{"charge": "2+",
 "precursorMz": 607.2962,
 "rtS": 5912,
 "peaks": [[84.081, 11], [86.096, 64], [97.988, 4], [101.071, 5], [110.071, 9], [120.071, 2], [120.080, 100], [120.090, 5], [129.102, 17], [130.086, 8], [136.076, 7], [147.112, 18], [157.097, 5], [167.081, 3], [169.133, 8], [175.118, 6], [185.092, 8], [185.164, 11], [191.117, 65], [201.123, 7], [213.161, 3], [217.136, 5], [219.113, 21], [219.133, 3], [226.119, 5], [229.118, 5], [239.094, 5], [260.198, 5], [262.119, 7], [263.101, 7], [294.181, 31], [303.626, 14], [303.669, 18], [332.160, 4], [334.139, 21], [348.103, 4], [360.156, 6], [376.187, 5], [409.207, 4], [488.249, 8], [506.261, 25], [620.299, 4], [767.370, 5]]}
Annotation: 147.112 -> y1 +K, 294.181 -> y2 +F, 409.207 -> y3 +N[Deamidated], 506.261 -> y4 +P, 620.299 -> y5 +N, 767.370 -> y6 +F, 219.113 -> b2 +AF, 334.139 -> b3 +D, 129.102 -> y1-H2O, 130.086 -> y1-NH3, 488.249 -> y4-H2O, 191.117 -> a2, 201.123 -> internal DL-CO, 229.118 -> internal DL, 262.119 -> internal FN, 263.101 -> internal FD, 360.156 -> internal PN[Deamidated]F, 376.187 -> internal FDL, 84.081 -> Imm-K-NH3, 86.096 -> Imm-L/I, 120.080 -> Imm-F
Candidate peptides:
#1 AFDLFNPN[Deamidated]FK (very strong)
PTMs: deamidation on N8
Chemical formula: C59H80N12O16
Precursor error: -3.0 ppm
Matched intensity: 76%
Bond coverage: 8 of 9
From protein: Small ribosomal subunit protein mS23 (MRPS23, Q9Y3D9)
Position in protein: 84-93
Order not fixed by the main ion series: A1-F2

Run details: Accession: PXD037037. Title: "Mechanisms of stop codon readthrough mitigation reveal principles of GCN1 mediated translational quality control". Species listed for the study: Caenorhabditis elegans and Homo sapiens. Protease for the digest: trypsin. Acquisition details: instrument Q Exactive HF, fragmentation HCD.